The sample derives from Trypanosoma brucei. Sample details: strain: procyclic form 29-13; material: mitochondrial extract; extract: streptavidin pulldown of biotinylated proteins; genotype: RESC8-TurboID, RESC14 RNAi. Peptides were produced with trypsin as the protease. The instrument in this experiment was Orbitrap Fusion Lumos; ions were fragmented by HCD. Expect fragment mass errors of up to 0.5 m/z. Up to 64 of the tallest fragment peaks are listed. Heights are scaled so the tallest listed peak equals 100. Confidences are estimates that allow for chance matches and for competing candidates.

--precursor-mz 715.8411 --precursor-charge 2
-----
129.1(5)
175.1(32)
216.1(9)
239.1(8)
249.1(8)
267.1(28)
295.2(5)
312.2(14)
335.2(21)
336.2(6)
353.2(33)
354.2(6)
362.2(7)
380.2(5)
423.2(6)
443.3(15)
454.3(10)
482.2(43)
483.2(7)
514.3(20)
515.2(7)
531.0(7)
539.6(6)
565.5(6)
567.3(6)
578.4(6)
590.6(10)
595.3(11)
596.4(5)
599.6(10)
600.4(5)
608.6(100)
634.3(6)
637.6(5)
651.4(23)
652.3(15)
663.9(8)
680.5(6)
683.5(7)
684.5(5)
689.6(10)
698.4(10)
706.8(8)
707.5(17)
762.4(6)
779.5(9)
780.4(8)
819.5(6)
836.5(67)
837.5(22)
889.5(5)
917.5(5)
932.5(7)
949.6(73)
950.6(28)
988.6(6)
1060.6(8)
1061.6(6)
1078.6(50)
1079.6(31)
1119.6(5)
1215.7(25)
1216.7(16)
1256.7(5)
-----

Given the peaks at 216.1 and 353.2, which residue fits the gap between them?
A residue mass of 137.1, that of histidine (H), matches the observed gap of 137.1.

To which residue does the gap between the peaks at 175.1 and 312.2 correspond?
Between the peaks lies a gap of 137.1, matching histidine (H), for which the residue mass is 137.1.

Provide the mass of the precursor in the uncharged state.
Take the m/z, subtract 1.00728, multiply what remains by 2, and you get 1429.668 Da.

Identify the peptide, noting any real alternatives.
{"SQHELGQHAMHR": "99%"}

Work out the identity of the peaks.
- y_1, 175.1
- b_2, 216.1
- y_2-NH3, 295.2
- y_2, 312.2
- b_3-H2O, 335.2
- b_3, 353.2
- b_3 isotope, 354.2
- y_3, 443.3
- a_4, 454.3
- b_4, 482.2
- b_4 isotope, 483.2
- y_4, 514.3
- y_4 isotope, 515.2
- a_5, 567.3
- b_5-NH3, 578.4
- b_5, 595.3
- b_5 isotope, 596.4
- y_10-H2O++, 599.6
- y_10++, 608.6
- y_5, 651.4
- prec-H2O++, 706.8
- y_6, 779.5
- b_7, 780.4
- y_7-NH3, 819.5
- y_7, 836.5
- y_7 isotope, 837.5
- a_8, 889.5
- b_8, 917.5
- y_8-NH3, 932.5
- y_8, 949.6
- y_8 isotope, 950.6
- b_9, 988.6
- y_9-H2O, 1060.6
- y_9, 1078.6
- y_9 isotope, 1079.6
- b_10, 1119.6
- y_10, 1215.7
- y_10 isotope, 1216.7
- b_11, 1256.7

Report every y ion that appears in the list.
y1, y2, y3, y4, y5, y6, y7, y8, y9 and y10.

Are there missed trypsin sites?
None present.

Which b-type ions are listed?
b2, b3, b4, b5, b7, b8, b9, b10 and b11.